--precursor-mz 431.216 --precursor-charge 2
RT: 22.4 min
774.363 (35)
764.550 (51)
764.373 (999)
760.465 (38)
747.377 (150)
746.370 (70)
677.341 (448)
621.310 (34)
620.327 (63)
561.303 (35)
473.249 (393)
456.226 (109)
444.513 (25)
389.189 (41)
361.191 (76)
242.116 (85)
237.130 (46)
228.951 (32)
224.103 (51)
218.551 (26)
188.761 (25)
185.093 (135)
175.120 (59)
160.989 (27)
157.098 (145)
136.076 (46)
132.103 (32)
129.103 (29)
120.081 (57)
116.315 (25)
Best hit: PSGFPNSR, probability 99%
Mods: none | Elemental formula: C37H56N12O12 | Share of listed intensity explained: 82% | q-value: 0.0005 | Protein: TRAP-type C4-dicarboxylate transport system, substrate-binding protein (SAMN02745219_00230, A0A1M6APT6) | Protein positions: 124-131 | Order not fixed by the main ion series: P5-S7
Peak assignments: 764.373 is y7, 677.341 is y6, 473.249 is y4, 157.098 is a2, 185.093 is b2, 456.226 is y4-NH3, 242.116 is b3, 361.191 is a4, 746.370 is y7-H2O, 620.327 is y5, 175.120 is y1, 120.081 is immonium F, 224.103 is b3-H2O, 237.130 is y4^2+, 389.189 is b4

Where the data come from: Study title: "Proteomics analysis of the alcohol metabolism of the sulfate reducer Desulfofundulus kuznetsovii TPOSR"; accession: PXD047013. This one is from Desulfofundulus sp. TPOSR. Experimental condition: strain: TPOSR (DSM 110707); genome: GCF_011393055.1; material: cells; treatment: methanol (20 mM) as electron donor; time: mid-exponential phase. The digestion used trypsin. Instrument: Orbitrap Exploris 480; fragmentation: HCD.